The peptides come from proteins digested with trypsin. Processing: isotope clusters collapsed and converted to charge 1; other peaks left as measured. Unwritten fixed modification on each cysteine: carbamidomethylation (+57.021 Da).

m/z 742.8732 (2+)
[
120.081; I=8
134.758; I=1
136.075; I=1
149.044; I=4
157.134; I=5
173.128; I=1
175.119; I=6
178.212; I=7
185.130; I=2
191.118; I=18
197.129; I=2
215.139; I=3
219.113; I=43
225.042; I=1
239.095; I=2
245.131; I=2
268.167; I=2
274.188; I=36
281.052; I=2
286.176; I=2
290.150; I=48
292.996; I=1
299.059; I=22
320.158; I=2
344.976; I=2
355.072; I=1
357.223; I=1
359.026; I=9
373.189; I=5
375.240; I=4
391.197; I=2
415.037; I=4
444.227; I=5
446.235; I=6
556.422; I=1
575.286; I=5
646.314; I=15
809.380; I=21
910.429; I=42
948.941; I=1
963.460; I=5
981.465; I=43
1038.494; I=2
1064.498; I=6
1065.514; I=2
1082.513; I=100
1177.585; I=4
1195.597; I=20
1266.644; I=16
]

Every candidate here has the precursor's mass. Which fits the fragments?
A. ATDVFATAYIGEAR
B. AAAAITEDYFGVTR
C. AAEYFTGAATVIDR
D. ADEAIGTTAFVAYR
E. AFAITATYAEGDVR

Best fit: E
Matched b and y ions by option: 1 for A, 2 for B, 4 for C, 1 for D and 12 for E.

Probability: 0.99
What each peak is:
1082.513	y10
290.150	b3
981.465	y9
219.113	b2
910.429	y8
274.188	y2
809.380	y7
1195.597	y11
191.118	a2
1266.644	y12
646.314	y6
120.081	imm. F
446.235	y4
175.119	y1
1064.498	y10-H2O
157.134	int(AI-CO)
963.460	y9-H2O
1177.585	y11-H2O
215.139	int(IT)
268.167	int(AIT-H2O)
286.176	int(AIT)
185.130	int(AI)
197.129	int(IT-H2O)
136.075	imm. Y